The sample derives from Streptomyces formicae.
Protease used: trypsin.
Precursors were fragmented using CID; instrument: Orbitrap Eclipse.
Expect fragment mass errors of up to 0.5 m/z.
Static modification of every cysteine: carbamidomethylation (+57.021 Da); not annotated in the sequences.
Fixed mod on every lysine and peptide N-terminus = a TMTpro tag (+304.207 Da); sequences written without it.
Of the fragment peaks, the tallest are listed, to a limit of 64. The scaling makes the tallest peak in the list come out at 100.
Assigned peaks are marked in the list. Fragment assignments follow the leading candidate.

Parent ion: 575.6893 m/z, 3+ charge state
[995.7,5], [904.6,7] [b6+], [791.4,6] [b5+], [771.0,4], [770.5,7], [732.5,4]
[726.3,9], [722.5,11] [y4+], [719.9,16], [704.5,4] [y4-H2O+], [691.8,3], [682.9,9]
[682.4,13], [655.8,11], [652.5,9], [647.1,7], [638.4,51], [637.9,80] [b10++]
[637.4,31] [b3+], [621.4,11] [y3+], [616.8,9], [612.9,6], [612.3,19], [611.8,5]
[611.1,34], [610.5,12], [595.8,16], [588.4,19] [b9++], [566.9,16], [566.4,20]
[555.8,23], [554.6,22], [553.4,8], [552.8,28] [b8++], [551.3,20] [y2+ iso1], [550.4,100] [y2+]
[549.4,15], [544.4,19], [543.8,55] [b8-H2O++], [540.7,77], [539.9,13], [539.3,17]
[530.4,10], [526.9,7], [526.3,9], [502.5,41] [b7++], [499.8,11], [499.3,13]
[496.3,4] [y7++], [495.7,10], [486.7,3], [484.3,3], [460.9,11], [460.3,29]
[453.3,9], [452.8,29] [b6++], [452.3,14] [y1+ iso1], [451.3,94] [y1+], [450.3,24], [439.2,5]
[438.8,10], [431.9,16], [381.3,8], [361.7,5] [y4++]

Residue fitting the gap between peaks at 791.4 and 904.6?
For a gap of 113.2, the match is leucine or isoleucine (L/I), with residue mass 113.1.

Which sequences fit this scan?
NAFPGIVTAVK [confident, 99%]

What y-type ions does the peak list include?
y1, y2, y3, y4 and y7.

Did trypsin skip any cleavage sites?
Missed cleavages: none.

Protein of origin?
Molybdate-binding domain of ModE (KY5_2513c, A0A291Q730), residues 91 to 101; number of other genes with the same peptide: 1.

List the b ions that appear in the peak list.
b3, b5, b6, b7, b8, b9 and b10.